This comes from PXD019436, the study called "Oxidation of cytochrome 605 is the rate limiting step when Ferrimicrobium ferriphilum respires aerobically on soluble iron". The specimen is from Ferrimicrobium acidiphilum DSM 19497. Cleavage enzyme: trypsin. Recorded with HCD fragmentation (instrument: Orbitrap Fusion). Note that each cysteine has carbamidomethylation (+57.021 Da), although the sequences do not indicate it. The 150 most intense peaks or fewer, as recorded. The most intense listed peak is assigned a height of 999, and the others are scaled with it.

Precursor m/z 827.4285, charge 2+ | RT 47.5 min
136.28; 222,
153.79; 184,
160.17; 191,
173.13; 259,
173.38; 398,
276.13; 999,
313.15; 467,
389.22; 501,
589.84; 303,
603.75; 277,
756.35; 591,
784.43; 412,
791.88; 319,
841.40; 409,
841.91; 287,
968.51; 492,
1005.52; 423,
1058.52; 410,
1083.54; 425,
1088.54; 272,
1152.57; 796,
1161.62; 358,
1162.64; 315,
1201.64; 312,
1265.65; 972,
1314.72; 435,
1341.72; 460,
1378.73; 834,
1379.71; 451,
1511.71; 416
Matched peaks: 313.15 = y2, 1005.52 = y7, 1152.57 = y8, 1265.65 = y9, 1378.73 = y10, 276.13 = b2, 389.22 = b3, 968.51 = b7, 1341.72 = b10, 1201.64 = y9-CH4SO, 1161.62 = b9-NH3
First choice: FQILM(+15.99)YRPLYFF, probability 0.99
Modified residues: oxidation on M5 | Elemental formula: C84H116N16O17S | Monoisotopic mass: 1652.8425 Da | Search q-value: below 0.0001 | Taxon: Ferrimicrobium acidiphilum | Specificity: one end was not made by the enzyme | Order not shown by the fragments: F1-Q2, Y6-R7, P8-Y10